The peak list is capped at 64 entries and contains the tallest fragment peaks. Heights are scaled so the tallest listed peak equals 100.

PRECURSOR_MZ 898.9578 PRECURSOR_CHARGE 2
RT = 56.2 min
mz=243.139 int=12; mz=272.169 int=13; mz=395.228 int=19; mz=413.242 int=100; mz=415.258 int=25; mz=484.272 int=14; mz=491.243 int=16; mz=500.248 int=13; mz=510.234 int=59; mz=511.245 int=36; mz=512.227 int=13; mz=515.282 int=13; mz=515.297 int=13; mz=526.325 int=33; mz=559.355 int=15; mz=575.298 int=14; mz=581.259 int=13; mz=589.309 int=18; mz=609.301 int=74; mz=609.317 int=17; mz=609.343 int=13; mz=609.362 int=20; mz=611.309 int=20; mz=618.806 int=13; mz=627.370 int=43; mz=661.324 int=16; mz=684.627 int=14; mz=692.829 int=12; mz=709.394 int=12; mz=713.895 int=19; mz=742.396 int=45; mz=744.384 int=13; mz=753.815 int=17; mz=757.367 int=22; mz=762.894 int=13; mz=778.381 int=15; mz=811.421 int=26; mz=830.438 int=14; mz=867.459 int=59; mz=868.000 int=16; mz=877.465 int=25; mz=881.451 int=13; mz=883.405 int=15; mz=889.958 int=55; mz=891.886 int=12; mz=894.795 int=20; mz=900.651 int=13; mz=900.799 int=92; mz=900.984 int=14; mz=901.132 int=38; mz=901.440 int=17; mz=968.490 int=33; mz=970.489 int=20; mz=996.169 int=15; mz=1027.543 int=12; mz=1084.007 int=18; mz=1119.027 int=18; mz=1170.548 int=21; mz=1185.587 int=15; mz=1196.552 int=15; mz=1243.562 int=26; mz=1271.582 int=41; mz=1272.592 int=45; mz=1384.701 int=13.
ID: IGIELTDSPYVVTSM(ox)R, probability 99%
Cleavages seen: 8 of 15 | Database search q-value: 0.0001 | Taxon: Bos taurus
Peak assignments: 395.228 is b4-H2O, 413.242 is b4, 510.234 is y4, 526.325 is b5, 609.301 is y5, 609.362 is b6-H2O, 627.370 is b6, 742.396 is b7, 757.367 is y13²⁺, 811.421 is b8-H2O, 889.958 is p-H2O²⁺, 968.490 is y8, 1170.548 is y10, 1271.582 is y11, 1272.592 is y11 isotope, 1384.701 is y12

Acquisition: The sample was prepared from Bos taurus. Recorded for this sample: material: feces; setting: rewilded free-ranging herd, forest and coastal foraging; extract: microbial cell protein, in-gel tryptic digest. Proteins were cut into peptides with trypsin. Instrument: timsTOF Pro.